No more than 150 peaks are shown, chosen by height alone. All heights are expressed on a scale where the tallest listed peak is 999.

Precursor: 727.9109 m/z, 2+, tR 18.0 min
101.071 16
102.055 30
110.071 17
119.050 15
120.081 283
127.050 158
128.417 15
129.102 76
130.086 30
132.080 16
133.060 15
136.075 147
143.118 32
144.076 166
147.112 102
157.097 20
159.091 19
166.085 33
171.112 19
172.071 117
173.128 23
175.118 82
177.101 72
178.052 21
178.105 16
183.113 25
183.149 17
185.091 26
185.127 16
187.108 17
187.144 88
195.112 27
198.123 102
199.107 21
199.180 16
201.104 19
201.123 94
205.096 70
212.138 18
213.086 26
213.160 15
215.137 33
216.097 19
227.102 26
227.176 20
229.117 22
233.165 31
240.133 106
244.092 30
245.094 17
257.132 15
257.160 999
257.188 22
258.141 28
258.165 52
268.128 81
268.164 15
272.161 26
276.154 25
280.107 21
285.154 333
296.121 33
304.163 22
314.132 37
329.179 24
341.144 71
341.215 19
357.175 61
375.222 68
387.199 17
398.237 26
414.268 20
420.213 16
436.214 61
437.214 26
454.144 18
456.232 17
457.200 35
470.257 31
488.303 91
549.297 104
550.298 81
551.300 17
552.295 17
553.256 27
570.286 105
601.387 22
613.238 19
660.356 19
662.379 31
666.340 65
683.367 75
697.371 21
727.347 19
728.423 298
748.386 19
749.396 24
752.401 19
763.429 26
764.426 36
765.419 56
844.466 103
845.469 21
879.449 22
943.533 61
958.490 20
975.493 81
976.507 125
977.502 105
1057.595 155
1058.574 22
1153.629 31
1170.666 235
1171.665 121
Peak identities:
147.112  y1
276.154  y2
375.222  y3
488.303  y4
601.387  y5
844.466  y7
943.533  y8
1057.595  y9
1170.666  y10
172.071  b1
285.154  b2
398.237  b3
129.102  y1-18
130.086  y1-17
258.141  y2-18
1153.629  y10-17
268.128  b2-17
144.076  a1
257.160  a2
199.180  internal II-28
201.123  internal VE-28
213.160  internal IV
216.097  internal NE-28
227.176  internal II
229.117  internal VE
244.092  internal NE
341.215  internal IIN
357.175  internal NEL
457.200  internal NVNE
470.257  internal NELI
102.055  E immonium
258.165  a2 isotope
845.469  y7 isotope
1171.665  y10 isotope
Likeliest peptide: [+57.0215]-NIINVNELIVEK 0.90
PTMs: carbamidomethylation on the N-terminus
Chemical formula: C64H111N17O21
Monoisotopic mass: 1453.8140 Da
Backbone bonds with an ion: 10 of 11
Source protein: Branched-chain-amino-acid aminotransferase (bcaA, Q54N47)
Position in protein: 14-25
Neutral mass: 1453.807 Da

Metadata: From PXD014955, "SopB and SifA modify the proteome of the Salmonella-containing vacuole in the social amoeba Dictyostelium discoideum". Organisms in this study: Dictyostelium discoideum and Salmonella enterica subsp. enterica serovar Typhimurium str. 14028S. Vacuole-enriched fractions run on NuPAGE 4-12% gel, each lane cut into 10 slices, reduced, alkylated, in-gel trypsin digestion, C18 desalting; nano-LC (EASY-nLC 1000, 15 cm C18, 30 min gradient) on Q Exactive Plus, DDA top-10 HCD. The proteins underwent trypsin digestion. MS/MS fragmentation: HCD.